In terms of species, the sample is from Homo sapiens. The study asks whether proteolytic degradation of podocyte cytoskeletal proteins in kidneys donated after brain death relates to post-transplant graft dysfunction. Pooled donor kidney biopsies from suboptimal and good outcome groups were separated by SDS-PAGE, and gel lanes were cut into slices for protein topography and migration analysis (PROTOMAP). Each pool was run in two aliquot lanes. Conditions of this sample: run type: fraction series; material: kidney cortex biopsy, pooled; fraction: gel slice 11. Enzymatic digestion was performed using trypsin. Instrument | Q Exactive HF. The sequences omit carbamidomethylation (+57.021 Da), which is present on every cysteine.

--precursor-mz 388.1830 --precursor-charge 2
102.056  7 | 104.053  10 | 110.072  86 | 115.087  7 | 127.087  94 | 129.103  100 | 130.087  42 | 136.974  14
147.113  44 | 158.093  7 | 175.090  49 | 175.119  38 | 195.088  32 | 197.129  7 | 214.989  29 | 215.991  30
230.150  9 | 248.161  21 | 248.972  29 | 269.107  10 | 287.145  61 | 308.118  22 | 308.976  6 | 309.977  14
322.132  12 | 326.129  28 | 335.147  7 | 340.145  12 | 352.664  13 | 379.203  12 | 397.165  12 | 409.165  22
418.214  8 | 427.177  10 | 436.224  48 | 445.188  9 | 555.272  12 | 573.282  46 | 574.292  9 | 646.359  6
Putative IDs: {"AMHGMTK": 0.99}
Modifications: none
Formula: C31H54N10O9S2
Calculated mass: 774.3517 Da
Intensity explained: 65%
Bond coverage: 6 of 6
Protein match: Probable bifunctional dTTP/UTP pyrophosphatase/methyltransferase protein (ASMTL, O95671)
Protein's organism: Homo sapiens
Residues whose order the peaks leave open: none
Marked peaks: {"129.103": "y1-18", "110.072": "immonium H", "287.145": "y5^2", "175.090": "a2", "436.224": "y4", "573.282": "y5", "147.113": "y1", "130.087": "y1-17", "195.088": "int(HG)", "326.129": "int(MHG)", "248.161": "y2", "352.664": "y6^2", "397.165": "b4", "340.145": "b3", "322.132": "b3-18", "379.203": "y3", "555.272": "y5-18", "427.177": "int(HGMT)", "104.053": "immonium M", "269.107": "int(MH)", "230.150": "y2-18", "418.214": "y4-18"}